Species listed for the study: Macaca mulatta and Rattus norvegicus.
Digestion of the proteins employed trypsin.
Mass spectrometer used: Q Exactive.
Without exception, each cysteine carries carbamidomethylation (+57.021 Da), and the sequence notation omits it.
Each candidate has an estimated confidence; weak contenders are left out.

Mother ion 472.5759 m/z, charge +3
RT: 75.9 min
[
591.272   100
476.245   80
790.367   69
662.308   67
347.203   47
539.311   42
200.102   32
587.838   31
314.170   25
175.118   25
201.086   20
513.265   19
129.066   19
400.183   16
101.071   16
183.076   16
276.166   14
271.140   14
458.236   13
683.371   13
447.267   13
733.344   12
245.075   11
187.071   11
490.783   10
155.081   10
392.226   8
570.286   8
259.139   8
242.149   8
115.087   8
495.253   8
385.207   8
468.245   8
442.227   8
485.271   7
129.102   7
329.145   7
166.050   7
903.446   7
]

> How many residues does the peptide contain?
Length: 14 residues.

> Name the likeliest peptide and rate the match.
AQAELLGAADEATR (confidence 0.99)

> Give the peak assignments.
  101.071 imm(Q)
  129.066 internal-GA
  175.118 y1
  183.076 b2-NH3
  187.071 internal-AD
  200.102 b2
  201.086 internal-AE
  242.149 internal-LGA
  245.075 internal-DE
  259.139 y2-NH3
  271.140 b3
  276.166 y2
  314.170 internal-AEL
  329.145 internal-QAE
  347.203 y3
  400.183 b4
  442.227 internal-QAEL
  458.236 y4-H2O
  476.245 y4
  485.271 a5
  495.253 b5-H2O
  513.265 b5
  591.272 y5
  662.308 y6
  683.371 b7
  733.344 y7
  790.367 y8
  903.446 y9